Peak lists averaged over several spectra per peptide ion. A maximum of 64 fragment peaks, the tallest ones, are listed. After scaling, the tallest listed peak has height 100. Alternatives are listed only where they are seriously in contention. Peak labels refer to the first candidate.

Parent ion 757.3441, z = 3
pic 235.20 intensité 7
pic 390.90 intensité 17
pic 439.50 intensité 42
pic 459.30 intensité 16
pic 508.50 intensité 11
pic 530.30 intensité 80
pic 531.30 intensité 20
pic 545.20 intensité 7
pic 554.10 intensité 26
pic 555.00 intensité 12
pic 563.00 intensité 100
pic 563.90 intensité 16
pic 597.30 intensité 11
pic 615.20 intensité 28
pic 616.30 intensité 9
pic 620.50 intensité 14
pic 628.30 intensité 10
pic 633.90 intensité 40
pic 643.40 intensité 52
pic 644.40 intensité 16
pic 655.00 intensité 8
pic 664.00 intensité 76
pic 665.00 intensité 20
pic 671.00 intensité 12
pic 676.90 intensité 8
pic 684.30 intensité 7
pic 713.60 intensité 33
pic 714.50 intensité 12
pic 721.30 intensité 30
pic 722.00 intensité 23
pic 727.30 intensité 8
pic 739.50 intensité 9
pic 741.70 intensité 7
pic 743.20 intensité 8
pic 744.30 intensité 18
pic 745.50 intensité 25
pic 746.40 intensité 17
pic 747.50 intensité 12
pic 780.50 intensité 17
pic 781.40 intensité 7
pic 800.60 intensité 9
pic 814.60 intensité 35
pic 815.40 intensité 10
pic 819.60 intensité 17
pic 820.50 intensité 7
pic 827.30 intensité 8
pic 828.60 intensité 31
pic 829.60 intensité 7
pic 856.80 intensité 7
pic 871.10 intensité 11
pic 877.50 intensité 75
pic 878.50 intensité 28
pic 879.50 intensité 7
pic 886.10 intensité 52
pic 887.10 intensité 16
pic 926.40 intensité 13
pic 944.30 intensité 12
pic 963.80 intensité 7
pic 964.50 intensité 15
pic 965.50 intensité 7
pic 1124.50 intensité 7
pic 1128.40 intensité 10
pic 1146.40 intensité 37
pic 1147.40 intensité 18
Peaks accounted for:
459.30 y4+
530.30 y5+
643.40 y6+
780.50 y7+
390.90 y7++
877.50 y8+
439.50 y8++
964.50 y9+
1124.50 y10+
563.00 y10++
620.50 y11++
664.00 y12++
713.60 y13++
828.60 y15++
886.10 y16++
633.90 y17+++
676.90 y18+++
615.20 b5+
744.30 b6+
944.30 b8+
1146.40 b10+
814.60 b14++
871.10 b15++
655.00 y12-H2O++
597.30 b5-H2O+
727.30 b6-NH3+
827.30 b7-H2O+
926.40 b8-H2O+
531.30 y5+ isotope
616.30 b5+ isotope
644.40 y6+ isotope
781.40 y7+ isotope
878.50 y8+ isotope
965.50 y9+ isotope
1147.40 b10+ isotope
Call: Q(-17.03)MEKDETVSDC(+57.02)SPHIANIGR (confidence 99%)
Modified residues: cyclisation to pyroglutamate on Q1 and carbamidomethylation on C11 | Formula: C92H148N28O35S2 | Theoretical neutral mass: 2269.0103 Da | Share of listed intensity explained: 73% | Source protein: F-actin-capping protein subunit beta (Capzb, Q5XI32) | Location: 196-215 | Taxon: Rattus norvegicus | Order taken from the database: Q1-M2, N17-R20

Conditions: Taxon: Rattus norvegicus. The method of fragmentation was CID. Expect fragment mass errors of up to 0.5 m/z.